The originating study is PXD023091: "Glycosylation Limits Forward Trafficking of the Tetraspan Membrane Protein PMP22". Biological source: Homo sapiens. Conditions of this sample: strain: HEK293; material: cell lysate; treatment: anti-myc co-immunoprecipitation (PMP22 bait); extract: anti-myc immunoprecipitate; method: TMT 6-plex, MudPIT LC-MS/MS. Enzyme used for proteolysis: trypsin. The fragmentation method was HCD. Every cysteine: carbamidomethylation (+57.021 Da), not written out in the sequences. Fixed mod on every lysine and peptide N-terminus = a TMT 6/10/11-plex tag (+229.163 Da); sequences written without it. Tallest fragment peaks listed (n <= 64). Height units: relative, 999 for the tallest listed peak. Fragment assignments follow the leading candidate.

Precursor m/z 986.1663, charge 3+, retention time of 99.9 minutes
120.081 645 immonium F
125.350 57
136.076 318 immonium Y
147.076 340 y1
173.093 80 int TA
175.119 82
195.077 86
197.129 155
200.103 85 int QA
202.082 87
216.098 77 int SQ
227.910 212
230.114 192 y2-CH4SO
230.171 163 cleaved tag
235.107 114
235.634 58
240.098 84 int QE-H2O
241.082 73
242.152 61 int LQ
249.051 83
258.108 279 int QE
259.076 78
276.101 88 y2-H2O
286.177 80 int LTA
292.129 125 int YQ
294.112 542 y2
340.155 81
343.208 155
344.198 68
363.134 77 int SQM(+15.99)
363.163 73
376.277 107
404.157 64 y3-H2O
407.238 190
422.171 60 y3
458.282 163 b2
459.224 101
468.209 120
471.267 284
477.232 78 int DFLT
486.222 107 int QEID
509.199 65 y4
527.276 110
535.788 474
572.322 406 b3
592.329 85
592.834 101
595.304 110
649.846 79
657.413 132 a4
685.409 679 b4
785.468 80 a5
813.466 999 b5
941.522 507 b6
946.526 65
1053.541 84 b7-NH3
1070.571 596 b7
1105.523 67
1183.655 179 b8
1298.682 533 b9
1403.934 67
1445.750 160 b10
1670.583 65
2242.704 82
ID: LDNLQQEIDFLTALYQAELSQM(+15.99)Q
Posterior probability: 99%
Modifications: oxidation on M22
Molecular formula: C127[13C]4H207N30[15N]O44S
Monoisotopic mass: 2955.4738 Da
Error: +1.1 ppm
Share of listed intensity explained: 69%
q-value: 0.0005
From protein: Keratin, type II cytoskeletal 1 (KRT1, P04264)
Organism: Homo sapiens
Observed mass: 2955.477 Da
Peptide ends: one end was not made by the enzyme